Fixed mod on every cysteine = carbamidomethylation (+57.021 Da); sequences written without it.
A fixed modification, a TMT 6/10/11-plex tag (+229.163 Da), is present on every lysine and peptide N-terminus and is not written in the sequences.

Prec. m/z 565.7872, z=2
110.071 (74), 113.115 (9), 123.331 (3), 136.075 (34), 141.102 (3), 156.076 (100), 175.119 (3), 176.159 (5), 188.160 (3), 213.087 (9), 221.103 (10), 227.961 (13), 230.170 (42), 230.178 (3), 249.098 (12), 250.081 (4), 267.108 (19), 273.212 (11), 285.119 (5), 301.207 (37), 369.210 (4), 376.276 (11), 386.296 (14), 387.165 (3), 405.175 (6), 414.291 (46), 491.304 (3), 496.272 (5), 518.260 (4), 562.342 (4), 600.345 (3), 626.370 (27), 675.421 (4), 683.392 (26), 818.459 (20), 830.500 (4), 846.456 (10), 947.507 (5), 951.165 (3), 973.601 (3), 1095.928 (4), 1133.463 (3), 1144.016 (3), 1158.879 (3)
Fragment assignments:
  156.076 y(1) +H
  285.119 y(2) +E
  301.207 b(1) +A
  414.291 b(2) +L
  626.370 b(4) +PD
  683.392 b(5) +G
  846.456 b(6) +Y
  267.108 y(2)-H2O
  273.212 a(1)
  386.296 a(2)
  818.459 a(6)
  213.087 int(PD)
  110.071 imm H
  136.075 imm Y
  230.170 cleaved tag
Best match: ALPDGYEH
Confidence: 0.99
Precursor mass error: -0.7 ppm
Intensity explained: 77%
Bonds covered: 6 of 7
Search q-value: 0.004
Protein's organism: Drosophila melanogaster
Cleavage: one end was not made by the enzyme
Order taken from the database: P3-D4

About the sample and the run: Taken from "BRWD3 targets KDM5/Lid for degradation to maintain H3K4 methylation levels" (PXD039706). Organism(s): Drosophila melanogaster. Sample details: material: embryos; time: 18-24 h after egg laying; extract: anti-HA immunoprecipitation; mixed conditions: BRWD3-HA IP and Oregon-R control IP, 3 replicates each. The proteins underwent trypsin digestion. Data were collected with HCD fragmentation on Orbitrap Fusion.